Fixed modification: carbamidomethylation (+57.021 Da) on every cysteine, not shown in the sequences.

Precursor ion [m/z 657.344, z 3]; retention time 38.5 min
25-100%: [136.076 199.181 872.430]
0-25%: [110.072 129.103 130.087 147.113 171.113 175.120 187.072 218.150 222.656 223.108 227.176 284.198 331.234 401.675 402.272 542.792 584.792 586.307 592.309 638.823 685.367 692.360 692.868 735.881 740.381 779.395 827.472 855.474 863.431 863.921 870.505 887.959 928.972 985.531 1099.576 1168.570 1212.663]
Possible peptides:
1. LIGESSGNLNDPNKEALAK | very strong, 99%
Mods: none | Monoisotopic mass: 1969.0116 Da | Bonds covered: 14 of 18 | Protein: Ras GTPase-activating-like protein IQGAP1 (IQGAP1, P46940) | Species: Homo sapiens | Observed mass: 1969.010 Da | Order not fixed by the main ion series: G7-N8, P12-E15
Fragment ions: 147.113 is y(1), 218.150 is y(2), 331.234 is y(3), 402.272 is y(4), 870.505 is y(8), 985.531 is y(9), 1099.576 is y(10), 1212.663 is y(11), 692.360 is y(13)(2+), 735.881 is y(14)(2+), 779.395 is y(15)(2+), 872.430 is y(17)(2+), 928.972 is y(18)(2+), 227.176 is b(2), 284.198 is b(3), 129.103 is y(1)-H2O, 130.087 is y(1)-NH3, 863.431 is y(17)-H2O(2+), 863.921 is y(17)-NH3(2+), 199.181 is a(2), 171.113 is int(IG), 187.072 is int(GE), 692.868 is y(13)(2+) isotope

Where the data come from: The sample was taken from Homo sapiens. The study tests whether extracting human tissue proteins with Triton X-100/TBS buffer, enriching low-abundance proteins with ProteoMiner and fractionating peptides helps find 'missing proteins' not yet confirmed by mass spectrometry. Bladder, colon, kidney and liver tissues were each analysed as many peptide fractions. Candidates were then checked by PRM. Sample details: material: kidney tissue; method: LC-MS/MS, Q Exactive HF. The experiment used HCD for fragmentation.